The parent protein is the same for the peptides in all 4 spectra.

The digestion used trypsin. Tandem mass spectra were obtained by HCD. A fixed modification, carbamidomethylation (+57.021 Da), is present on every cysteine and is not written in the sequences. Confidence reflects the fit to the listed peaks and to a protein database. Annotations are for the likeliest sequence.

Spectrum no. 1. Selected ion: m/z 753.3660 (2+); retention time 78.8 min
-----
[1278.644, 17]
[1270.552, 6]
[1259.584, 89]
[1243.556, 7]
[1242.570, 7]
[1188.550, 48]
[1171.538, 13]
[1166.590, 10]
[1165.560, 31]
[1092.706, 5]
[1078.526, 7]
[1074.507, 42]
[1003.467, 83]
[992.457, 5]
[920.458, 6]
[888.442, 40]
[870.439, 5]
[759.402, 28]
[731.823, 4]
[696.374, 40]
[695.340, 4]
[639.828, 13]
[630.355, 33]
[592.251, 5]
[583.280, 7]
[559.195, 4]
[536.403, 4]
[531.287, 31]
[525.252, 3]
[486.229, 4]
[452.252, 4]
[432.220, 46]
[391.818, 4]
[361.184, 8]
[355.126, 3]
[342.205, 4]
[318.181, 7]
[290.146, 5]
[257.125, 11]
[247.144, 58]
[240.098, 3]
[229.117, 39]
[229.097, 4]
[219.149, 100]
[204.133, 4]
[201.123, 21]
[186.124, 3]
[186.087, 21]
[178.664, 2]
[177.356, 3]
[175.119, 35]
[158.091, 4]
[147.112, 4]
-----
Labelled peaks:
- 175.12: y1 +R
- 290.15: y2 +D
- 361.18: y3 +A
- 531.29: y5 +VA
- 630.36: y6 +V
- 759.40: y7 +E
- 888.44: y8 +E
- 1003.47: y9 +D
- 1188.55: y11 +NA
- 1259.58: y12 +A
- 247.14: b2 +FV
- 318.18: b3 +A
- 432.22: b4 +N
- 1074.51: b10
- 158.09: y1-NH3
- 486.23: b5-NH3
- 219.15: a2
- 186.09: internal AN
- 257.13: internal ANA
Likeliest peptide: FVANADEEVVAADR
Probability correct: 0.99
Apparently also in the isolation window: VEISSASHPFFTGK (2+), giving y1 147.11, y2 204.13, b2 229.12, b3 342.21, y4 452.25, y6 696.37, y8 920.46, y10 1078.53, y11 1165.56, y12 1278.64

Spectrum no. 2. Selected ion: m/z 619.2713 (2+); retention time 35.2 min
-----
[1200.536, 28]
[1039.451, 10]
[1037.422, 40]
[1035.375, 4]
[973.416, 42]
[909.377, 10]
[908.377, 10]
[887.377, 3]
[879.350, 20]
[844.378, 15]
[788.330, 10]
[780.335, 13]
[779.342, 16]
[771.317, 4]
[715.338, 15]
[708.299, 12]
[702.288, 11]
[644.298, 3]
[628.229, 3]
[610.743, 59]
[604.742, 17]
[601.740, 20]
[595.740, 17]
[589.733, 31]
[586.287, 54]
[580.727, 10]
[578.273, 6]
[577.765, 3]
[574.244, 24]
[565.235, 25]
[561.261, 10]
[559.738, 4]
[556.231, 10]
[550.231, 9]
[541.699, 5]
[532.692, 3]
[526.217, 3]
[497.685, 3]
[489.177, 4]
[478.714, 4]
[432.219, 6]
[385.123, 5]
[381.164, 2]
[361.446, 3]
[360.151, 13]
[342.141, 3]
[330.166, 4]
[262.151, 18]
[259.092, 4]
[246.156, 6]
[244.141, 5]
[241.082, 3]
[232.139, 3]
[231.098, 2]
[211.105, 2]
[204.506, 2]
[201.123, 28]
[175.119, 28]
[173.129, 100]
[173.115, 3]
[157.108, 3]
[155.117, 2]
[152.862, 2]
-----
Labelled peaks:
- 175.12: y1 +R
- 432.22: y3 +QE
- 561.26: y4 +E
- 708.30: y5 +M[+15.9949]
- 779.34: y6 +A
- 908.38: y7 +E
- 1037.42: y8 +E
- 201.12: b2 +TV
- 330.17: b3 +E
- 157.11: y1-H2O
- 644.30: y5-CH4SO
- 715.34: y6-CH4SO
- 381.16: y6-H2O++
- 844.38: y7-CH4SO
- 973.42: y8-CH4SO
- 559.74: y9-H2O++
- 173.13: a2
- 909.38: y7 13C
Likeliest peptide: TVEEAM[+15.9949]EQER
Probability correct: 0.99

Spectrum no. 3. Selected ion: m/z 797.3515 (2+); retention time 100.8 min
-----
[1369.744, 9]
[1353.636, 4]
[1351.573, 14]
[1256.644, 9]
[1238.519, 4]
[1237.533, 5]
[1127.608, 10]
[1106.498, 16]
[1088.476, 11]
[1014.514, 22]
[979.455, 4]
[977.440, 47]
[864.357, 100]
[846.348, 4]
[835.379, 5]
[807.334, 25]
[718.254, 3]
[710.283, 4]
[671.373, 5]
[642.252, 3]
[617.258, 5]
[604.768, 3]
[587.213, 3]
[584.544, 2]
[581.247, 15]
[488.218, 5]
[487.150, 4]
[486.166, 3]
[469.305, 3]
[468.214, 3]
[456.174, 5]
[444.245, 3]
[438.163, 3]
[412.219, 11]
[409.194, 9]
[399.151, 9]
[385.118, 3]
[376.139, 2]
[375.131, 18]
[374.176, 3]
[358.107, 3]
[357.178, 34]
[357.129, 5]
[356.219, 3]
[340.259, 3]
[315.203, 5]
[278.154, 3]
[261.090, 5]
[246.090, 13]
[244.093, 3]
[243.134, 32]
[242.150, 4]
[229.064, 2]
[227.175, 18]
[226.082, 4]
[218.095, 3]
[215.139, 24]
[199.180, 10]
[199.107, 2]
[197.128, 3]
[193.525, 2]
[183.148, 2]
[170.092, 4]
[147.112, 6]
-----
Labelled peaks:
- 147.11: y1 +K
- 278.15: y2 +M
- 409.19: y3 +M
- 581.25: y5 +GD
- 710.28: y6 +E
- 807.33: y7 +P
- 864.36: y8 +G
- 977.44: y9 +I
- 1106.50: y10 +E
- 1237.53: y11 +M
- 1351.57: y12 +N
- 243.13: b2 +LE
- 357.18: b3 +N
- 488.22: b4 +M
- 617.26: b5 +E
- 846.35: y8-H2O
- 1088.48: y10-H2O
- 215.14: a2
- 218.10: internal NM-CO
- 226.08: internal EN-H2O
- 244.09: internal EN
- 246.09: internal NM
- 261.09: internal ME
- 374.18: internal MEI
- 375.13: internal ENM
- 399.15: internal PEGD
Likeliest peptide: LENMEIGPEGDMMK
Probability correct: 0.99

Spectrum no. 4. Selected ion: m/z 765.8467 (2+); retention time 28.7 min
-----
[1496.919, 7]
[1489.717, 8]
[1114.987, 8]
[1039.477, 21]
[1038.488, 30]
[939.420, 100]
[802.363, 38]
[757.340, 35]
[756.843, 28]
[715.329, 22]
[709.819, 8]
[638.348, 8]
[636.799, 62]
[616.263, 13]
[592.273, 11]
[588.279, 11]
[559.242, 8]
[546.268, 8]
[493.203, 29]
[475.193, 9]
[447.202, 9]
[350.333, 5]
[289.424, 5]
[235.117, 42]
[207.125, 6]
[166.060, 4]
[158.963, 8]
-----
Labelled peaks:
- 559.24: y4
- 616.26: y5 +G
- 715.33: y6 +V
- 802.36: y7 +S
- 939.42: y8 +H
- 1038.49: y9 +V
- 588.28: y10++ +H
- 636.80: y11++ +P
- 493.20: b4
- 592.27: b5 +V
- 475.19: b4-H2O
- 756.84: precursor-H2O++
- 757.34: precursor-NH3++
- 207.13: internal PH-CO
- 235.12: internal PH
Likeliest peptide: EEPHVHSVGHCSR
Probability correct: 0.99

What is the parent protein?
Valine--tRNA ligase (valS, Q6MQK8, Bdellovibrio bacteriovorus).

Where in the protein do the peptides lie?
EEPHVHSVGHCSR (338-350), TVEEAMEQER (628-637), LENMEIGPEGDMMK (792-805), FVANADEEVVAADR (860-873).

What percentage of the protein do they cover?
Covered: 51 of 894 residues = 6%.